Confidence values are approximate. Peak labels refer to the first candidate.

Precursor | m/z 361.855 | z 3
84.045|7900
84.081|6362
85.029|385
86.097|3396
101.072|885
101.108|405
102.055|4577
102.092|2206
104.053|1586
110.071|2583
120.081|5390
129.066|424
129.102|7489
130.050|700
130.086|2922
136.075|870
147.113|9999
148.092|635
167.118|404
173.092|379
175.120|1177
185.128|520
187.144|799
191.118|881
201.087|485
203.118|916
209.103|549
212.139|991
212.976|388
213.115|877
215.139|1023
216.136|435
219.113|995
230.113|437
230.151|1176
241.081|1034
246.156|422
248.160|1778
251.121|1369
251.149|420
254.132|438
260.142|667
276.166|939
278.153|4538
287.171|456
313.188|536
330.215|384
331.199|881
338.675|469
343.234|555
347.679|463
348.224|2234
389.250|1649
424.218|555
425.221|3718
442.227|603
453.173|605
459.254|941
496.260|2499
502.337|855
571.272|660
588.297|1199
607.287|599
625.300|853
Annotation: imm(E-H2O) 84.05, imm(K-NH3) 84.08, imm(Q) 101.07, a1 101.11, imm(E) 102.06, imm(M) 104.05, imm(F) 120.08, y1-H2O 129.10, y1-NH3 130.09, y1 147.11, b2-H2O 212.14, y3^2 213.12, b2 230.15, y2-H2O 260.14, y2 278.15, b3-H2O 313.19, b3 331.20, y3 425.22, b4-NH3 442.23, b4 459.25, y4 496.26, b5-NH3 571.27, b5 588.30, y5-H2O 607.29, y5 625.30
Putative peptide: KTTQEAFMK, 99%
Formula: C47H78N12O15S
Theoretical neutral mass: 1082.5430 Da
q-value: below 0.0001
Protein's organism: Bos taurus
Precursor neutral mass: 1082.543 Da
Order not shown by the fragments: K1-T2

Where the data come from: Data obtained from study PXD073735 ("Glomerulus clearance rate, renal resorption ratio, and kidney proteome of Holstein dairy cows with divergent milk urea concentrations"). Sample from Bos taurus. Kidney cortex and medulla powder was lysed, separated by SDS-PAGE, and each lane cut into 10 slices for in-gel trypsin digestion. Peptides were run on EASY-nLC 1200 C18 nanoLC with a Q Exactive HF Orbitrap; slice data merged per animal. Recorded for this sample: strain: German Holstein; material: kidney cortex and medulla; medium: total mixed ration, 15% crude protein. Proteins were subjected to digestion with trypsin. The peptides were measured on Q Exactive HF.